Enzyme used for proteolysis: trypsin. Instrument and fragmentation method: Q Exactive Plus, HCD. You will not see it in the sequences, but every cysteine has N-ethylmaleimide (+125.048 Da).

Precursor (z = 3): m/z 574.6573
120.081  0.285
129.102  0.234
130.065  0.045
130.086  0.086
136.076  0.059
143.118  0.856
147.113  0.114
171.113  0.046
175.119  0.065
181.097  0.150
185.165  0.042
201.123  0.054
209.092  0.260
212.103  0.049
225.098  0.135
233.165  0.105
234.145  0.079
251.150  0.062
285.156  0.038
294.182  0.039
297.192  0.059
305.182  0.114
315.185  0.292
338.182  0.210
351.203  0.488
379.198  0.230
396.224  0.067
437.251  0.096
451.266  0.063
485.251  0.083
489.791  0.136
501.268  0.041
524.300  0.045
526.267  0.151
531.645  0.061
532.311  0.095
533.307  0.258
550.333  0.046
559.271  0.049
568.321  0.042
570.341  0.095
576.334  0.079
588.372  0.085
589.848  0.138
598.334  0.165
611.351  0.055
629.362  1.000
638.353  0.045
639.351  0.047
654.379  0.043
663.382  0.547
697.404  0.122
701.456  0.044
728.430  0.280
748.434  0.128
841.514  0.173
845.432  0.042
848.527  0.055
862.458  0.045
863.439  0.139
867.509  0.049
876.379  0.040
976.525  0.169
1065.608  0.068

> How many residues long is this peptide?
The peptide has 17 residues.

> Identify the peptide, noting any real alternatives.
EPGIFISHIVPGGIASK (confident, 99%)

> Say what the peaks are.
Imm-F 120.081
y1-H2O 129.102
y1-NH3 130.086
internal GI-CO 143.118
y1 147.113
internal GI 171.113
y4-NH3 2+ 201.123
b2-H2O 209.092
internal PGG 212.103
internal SH 225.098
y2 234.145
internal HI 251.150
y3 305.182
y7 2+ 315.185
internal ISH 338.182
b4-H2O 379.198
internal PGGIA 396.224
internal SHIV 437.251
internal ISHI 451.266
internal FISH 485.251
y10 2+ 489.791
y11-H2O 2+ 524.300
b5-H2O 526.267
y16 3+ 531.645
y6 532.311
y11 2+ 533.307
y12 2+ 589.848
y7-H2O 611.351
y7 629.362
b6-H2O 639.351
y13-H2O 2+ 654.379
y13 2+ 663.382
y8 728.430
y15 2+ 748.434
y9 841.514
b8-H2O 863.439
b9-H2O 976.525
y11 1065.608